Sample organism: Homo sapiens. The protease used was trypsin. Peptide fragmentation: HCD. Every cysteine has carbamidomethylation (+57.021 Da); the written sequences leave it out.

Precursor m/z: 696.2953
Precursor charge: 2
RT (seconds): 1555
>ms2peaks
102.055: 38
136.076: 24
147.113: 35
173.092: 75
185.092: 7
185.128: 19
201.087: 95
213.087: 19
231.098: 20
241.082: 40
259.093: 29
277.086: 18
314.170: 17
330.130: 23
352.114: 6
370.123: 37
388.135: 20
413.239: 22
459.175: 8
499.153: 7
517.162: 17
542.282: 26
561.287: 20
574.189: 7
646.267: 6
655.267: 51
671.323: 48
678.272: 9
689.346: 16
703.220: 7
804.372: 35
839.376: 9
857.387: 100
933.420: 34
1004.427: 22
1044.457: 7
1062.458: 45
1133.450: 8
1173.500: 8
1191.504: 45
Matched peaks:
b2	201.087
a2	173.092
y10	1191.504
y9	1062.458
internal EE-18	241.082
imm E	102.055
internal EEE-18	370.123
y7	804.372
y1	147.113
y8	933.420
internal EE	259.093
b3	330.130
y5	561.287
internal EEE	388.135
internal EE-28	231.098
y6	689.346
y10-18	1173.500
b4	459.175
y9-18	1044.457
Candidate peptides:
  AEEEEDQDEGIK (0.99)
Molecular formula: C55H86N14O28; Monoisotopic mass: 1390.5736 Da; Matched intensity: 58%; Protein: Nectin-4 (NECTIN4, Q96NY8); Residues: 468-479; Protein's organism: Homo sapiens; Observed mass: 1390.576 Da